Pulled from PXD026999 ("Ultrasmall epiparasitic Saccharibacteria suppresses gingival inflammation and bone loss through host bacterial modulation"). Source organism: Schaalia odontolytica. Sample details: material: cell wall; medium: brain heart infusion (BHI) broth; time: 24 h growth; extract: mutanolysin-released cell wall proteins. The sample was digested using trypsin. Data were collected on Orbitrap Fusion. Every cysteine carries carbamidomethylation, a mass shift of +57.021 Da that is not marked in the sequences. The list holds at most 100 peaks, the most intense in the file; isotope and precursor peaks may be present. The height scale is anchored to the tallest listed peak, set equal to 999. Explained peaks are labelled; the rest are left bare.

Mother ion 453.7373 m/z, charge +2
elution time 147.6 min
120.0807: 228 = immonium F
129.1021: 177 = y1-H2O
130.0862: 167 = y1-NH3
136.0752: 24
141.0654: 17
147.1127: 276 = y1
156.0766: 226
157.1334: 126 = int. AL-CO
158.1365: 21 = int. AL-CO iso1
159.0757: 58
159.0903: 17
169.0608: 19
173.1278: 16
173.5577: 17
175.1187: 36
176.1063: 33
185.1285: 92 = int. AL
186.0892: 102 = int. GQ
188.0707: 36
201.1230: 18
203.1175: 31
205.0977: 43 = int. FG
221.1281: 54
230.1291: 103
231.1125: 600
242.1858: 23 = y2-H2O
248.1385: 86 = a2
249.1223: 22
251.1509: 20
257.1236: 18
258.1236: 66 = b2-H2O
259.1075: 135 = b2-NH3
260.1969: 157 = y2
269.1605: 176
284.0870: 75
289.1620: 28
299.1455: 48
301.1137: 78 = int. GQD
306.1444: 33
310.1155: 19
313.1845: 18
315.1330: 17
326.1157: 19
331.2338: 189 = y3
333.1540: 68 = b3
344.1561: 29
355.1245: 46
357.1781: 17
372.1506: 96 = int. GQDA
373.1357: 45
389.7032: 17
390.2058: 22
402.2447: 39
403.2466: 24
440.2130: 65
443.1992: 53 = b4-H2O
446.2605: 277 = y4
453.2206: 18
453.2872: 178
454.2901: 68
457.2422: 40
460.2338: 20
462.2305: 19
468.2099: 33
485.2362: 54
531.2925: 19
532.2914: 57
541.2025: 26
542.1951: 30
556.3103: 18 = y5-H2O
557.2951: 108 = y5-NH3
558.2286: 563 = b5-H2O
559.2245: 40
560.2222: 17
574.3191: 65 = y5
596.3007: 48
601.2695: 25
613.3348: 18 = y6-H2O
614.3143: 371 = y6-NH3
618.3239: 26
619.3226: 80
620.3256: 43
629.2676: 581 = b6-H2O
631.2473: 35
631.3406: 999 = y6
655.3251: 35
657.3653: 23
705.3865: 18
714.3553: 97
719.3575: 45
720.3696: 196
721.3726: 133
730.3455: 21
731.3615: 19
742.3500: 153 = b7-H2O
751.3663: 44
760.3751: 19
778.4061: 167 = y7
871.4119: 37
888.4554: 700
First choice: QFGQDALK
Estimated confidence: 0.99
Lower-ranked matches: none close
Chemical formula: C40H63N11O13
Calculated monoisotopic mass: 905.4607 Da
Measured neutral mass: 905.460 Da
Cleavage: one end was not made by the enzyme